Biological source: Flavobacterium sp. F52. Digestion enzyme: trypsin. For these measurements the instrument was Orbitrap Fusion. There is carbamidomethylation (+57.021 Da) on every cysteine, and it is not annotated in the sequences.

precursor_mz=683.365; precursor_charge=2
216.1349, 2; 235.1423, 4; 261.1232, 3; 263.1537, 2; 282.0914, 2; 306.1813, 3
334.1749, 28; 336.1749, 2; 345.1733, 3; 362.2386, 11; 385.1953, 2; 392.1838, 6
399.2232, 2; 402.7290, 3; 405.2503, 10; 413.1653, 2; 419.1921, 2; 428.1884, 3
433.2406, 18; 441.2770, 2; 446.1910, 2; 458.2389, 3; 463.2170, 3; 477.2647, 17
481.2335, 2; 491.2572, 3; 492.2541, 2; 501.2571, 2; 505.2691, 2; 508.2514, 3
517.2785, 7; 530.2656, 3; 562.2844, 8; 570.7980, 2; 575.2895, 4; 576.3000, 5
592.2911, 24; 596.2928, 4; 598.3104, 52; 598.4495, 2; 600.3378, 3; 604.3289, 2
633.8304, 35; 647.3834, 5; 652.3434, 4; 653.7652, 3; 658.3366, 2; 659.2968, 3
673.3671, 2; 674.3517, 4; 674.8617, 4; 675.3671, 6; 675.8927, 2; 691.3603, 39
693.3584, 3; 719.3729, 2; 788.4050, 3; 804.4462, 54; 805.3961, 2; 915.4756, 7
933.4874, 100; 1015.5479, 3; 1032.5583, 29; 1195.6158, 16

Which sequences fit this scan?
* VAYVELVDDSKK: 0.99

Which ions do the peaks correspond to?
y3 = 362.2386; y4 = 477.2647; y5 = 592.2911; y6 = 691.3603; y7 = 804.4462; y7^2+ = 402.7290; y8 = 933.4874; y9 = 1032.5583; y10 = 1195.6158; y10^2+ = 598.3104; y11^2+ = 633.8304; b3 = 334.1749; b4 = 433.2406; b5 = 562.2844; b6 = 675.3671; y8-H2O = 915.4756; y8-H2O^2+ = 458.2389; a3 = 306.1813; a4 = 405.2503; int(SK) = 216.1349; int(AYVE) = 463.2170

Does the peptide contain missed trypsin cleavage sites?
n = 1; after K11.

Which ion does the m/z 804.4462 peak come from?
The signal at m/z 804.4462 is annotated y7: the last 7 residues (LVDDSKK), charge 1+.

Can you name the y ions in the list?
y3, y4, y5, y6, y7, y8, y9, y10 and y11.

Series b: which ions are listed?
b3, b4, b5 and b6.